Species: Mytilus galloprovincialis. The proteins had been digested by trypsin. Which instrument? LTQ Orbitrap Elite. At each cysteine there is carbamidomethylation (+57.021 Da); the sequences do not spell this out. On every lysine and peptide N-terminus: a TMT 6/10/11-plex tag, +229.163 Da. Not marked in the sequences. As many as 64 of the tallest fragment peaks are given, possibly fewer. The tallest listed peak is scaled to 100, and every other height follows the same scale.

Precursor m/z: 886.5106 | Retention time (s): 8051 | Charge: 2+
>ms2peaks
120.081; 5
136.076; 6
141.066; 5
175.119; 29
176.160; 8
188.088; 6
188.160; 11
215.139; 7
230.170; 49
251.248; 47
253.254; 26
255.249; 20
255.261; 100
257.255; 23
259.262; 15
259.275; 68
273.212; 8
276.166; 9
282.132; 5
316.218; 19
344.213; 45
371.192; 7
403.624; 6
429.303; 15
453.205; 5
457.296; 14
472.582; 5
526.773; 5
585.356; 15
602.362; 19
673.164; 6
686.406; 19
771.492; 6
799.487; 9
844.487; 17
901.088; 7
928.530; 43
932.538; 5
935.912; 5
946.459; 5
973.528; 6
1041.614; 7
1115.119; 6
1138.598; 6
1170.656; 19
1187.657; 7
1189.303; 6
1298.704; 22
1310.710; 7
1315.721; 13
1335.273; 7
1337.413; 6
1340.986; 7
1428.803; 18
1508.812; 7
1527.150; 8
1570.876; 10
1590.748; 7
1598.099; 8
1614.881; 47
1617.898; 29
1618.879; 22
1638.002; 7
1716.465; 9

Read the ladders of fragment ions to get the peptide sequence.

A neutral mass of 1771.007 Da follows from the precursor at m/z 886.5106 with charge 2+.

y ladder from the C-terminus, baseline water + proton = 19.018:
y1 175.119: +156.101 = R
y2 276.166: +101.047 = T
y ion 602.362: +326.196 = an unassigned stretch
y ion 844.487: +242.125 = tentatively E + L/I, order unknown
y ion 973.528: +129.041 = E
y ion 1187.657: +214.129 = tentatively L/I + T, order unknown
y ion 1315.721: +128.064 = Q
y ion 1428.803: +113.082 = L/I
MH+ minus the last y ion: 343.21 = N with the terminal +229.16

From the N-terminus, the b series, with one proton (1.007) as its origin:
b1 344.213: +343.206 = N with the terminal +229.16
b2 457.296: +113.083 = L/I
b3 585.356: +128.060 = Q
b4 686.406: +101.050 = T
b5 799.487: +113.081 = L/I
b6 928.530: +129.043 = E
b7 1041.614: +113.084 = L/I
b8 1170.656: +129.042 = E
b9 1298.704: +128.048 = Q

Between the cleavages of b 1298.704 and y 276.166, by the precursor mass: 198.15 = a gap consistent with V + V

Together the steps give NLQTLELEQ[198.15 Da]TR, with each open stretch written as its mass. L is written for L/I.

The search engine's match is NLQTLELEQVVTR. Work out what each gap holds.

VV weighs 198.137, for the gap of 198.15.
The peptide's calculated mass is 1771.004 Da.

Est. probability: 99%
Ions assigned: 175.119 (y1) | 230.170 (cleaved tag) | 276.166 (y2) | 316.218 (a1) | 344.213 (b1) | 371.192 (int(LEQ)) | 429.303 (a2) | 457.296 (b2) | 585.356 (b3) | 602.362 (y5) | 686.406 (b4) | 771.492 (a5) | 799.487 (b5) | 844.487 (y7) | 928.530 (b6) | 973.528 (y8) | 1041.614 (b7) | 1170.656 (b8) | 1187.657 (y10) | 1298.704 (b9) | 1315.721 (y11) | 1428.803 (y12)